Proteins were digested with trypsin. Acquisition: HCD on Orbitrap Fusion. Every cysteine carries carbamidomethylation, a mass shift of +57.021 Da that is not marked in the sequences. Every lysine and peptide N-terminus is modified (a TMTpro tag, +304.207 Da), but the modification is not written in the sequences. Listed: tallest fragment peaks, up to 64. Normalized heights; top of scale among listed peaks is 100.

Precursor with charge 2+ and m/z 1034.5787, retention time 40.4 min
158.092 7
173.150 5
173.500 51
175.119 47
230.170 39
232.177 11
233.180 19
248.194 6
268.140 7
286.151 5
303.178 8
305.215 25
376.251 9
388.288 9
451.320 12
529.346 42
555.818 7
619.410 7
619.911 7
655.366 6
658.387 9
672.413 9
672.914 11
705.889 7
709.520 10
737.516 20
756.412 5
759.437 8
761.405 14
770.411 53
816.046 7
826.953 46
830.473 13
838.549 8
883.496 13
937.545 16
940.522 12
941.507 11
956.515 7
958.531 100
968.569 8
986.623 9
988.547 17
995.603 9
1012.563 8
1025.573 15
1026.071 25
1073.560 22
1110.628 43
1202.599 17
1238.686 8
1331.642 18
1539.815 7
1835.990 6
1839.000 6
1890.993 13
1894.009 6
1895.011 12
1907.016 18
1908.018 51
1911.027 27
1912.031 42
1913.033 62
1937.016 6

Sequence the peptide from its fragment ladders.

The neutral mass calculated from the precursor m/z 1034.5787 and charge 2+ is 2067.143 Da.

y ladder from the C-terminus, baseline water + proton = 19.018:
y1 175.119: +156.101 = R
y2 303.178: +128.059 = Q
y4 529.346: +226.168 = a gap consistent with L/I + L/I
y5 658.387: +129.041 = E
y6 759.437: +101.050 = T
y7 830.473: +71.036 = A
y8 958.531: +128.058 = Q
y9 1073.560: +115.029 = D
y10 1202.599: +129.039 = E
y11 1331.642: +129.043 = E
Last y ion to whole peptide (MH+): 736.51 = K(+304.21) with the terminal +304.21

Here is the b series, read from the N-terminus and starting from a proton (1.007):
b1 737.516: +736.509 = K(+304.21) with the terminal +304.21
b3 995.603: +258.087 = a gap consistent with E + E
b4 1110.628: +115.025 = D
b5 1238.686: +128.058 = Q
b(n) 1539.815: +301.129 = a stretch that the mass alone does not identify

Together the steps give KEEDQATE[226.168]QR, with each open stretch written as its mass.

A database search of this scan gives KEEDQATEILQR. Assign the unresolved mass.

The gap of 226.168 is IL, calculated 226.168.
Whole peptide: calculated 2067.146 Da, measured 2067.143.

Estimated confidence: confident
Assignments:
m/z 958.531: y(8)
m/z 770.411: b(8)²⁺
m/z 175.119: y(1)
m/z 826.953: b(9)²⁺
m/z 1110.628: b(4)
m/z 529.346: y(4)
m/z 305.215: cleaved tag
m/z 1026.071: prec-NH3²⁺
m/z 1073.560: y(9)
m/z 737.516: b(1)
m/z 1331.642: y(11)
m/z 1202.599: y(10)
m/z 1025.573: prec-H2O²⁺
m/z 761.405: b(8)-H2O²⁺
m/z 830.473: y(7)
m/z 883.496: b(10)²⁺
m/z 940.522: y(8)-H2O
m/z 941.507: y(8)-NH3
m/z 709.520: a(1)
m/z 995.603: b(3)
m/z 658.387: y(5)
m/z 303.178: y(2)
m/z 1238.686: b(5)
m/z 759.437: y(6)
m/z 1539.815: b(8)
m/z 705.889: b(7)²⁺
m/z 158.092: y(1)-NH3
m/z 655.366: b(6)²⁺
m/z 286.151: y(2)-NH3